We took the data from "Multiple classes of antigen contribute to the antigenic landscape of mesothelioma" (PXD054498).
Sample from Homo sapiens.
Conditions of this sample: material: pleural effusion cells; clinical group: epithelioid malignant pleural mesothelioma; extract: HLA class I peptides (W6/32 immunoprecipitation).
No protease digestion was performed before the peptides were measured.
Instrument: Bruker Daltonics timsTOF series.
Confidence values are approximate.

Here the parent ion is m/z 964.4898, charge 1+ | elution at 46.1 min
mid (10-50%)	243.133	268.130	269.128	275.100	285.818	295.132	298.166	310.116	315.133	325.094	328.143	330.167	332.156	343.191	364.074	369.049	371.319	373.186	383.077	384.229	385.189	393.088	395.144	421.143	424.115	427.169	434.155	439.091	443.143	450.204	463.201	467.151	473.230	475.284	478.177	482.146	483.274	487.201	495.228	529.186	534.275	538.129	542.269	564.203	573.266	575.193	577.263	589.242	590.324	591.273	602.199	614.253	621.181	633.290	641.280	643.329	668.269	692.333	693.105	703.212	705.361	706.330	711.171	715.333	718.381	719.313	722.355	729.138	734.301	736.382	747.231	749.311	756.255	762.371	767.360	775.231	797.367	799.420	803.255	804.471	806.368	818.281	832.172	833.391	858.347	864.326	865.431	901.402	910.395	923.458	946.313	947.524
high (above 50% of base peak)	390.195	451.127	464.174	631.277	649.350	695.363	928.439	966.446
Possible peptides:
1) LEFISDGAL (90%)
Mods: none; Formula: C44H69N9O15; Explained intensity: 8%; Cleavages seen: 6 of 8; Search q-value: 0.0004; From protein: Kinesin-like protein KIF13A (KIF13A, Q9H1H9); Species: Homo sapiens
Assigned peaks: b2 243.13; b3 390.20; b5 590.32; b6 705.36; y7 722.36; b7 762.37; b8 833.39
Further peaks fit a co-eluting peptide: VESPLSVSF (1+), giving y6 649.35; y7 736.38; b8 799.42; y8 865.43